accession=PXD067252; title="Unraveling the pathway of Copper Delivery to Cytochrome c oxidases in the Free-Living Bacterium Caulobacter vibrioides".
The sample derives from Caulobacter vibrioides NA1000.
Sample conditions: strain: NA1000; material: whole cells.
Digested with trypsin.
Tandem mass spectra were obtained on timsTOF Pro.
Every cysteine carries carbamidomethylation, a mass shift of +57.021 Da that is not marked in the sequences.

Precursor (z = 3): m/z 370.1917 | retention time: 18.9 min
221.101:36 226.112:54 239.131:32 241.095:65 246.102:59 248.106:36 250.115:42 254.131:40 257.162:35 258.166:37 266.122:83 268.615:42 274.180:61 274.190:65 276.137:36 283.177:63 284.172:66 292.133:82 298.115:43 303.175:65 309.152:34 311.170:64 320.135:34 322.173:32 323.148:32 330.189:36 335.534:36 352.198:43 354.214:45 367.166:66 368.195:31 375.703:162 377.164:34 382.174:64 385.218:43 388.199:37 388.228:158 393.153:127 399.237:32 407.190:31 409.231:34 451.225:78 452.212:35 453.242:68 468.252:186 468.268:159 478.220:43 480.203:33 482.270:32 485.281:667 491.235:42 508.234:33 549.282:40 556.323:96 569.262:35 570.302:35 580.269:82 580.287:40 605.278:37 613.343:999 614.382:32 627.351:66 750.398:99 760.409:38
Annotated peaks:
mz,ion
274.190,y2 +VR
388.228,y3 +N
485.281,y4 +P
556.323,y5 +A
613.343,y6 +G
750.398,y7 +H
375.703,y7++
257.162,y2-NH3
468.252,y4-NH3
478.220,b4-H2O
266.122,internal-HGA
311.170,internal-PNV
Call: WATHGAPNVR
Estimated confidence: secure, 99%
Alternative assignments: -
PTMs: none | Theoretical neutral mass: 1107.5574 Da | Share of listed intensity explained: 51% | Bonds covered: 6 of 9 | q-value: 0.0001 | Protein match: Glutamine--fructose-6-phosphate aminotransferase [isomerizing] (glmS, Q9ABV2) | Protein positions: 74-83 | Species: Caulobacter vibrioides | Precursor neutral mass: 1107.553 Da | Order not shown by the fragments: W1-T3, V9-R10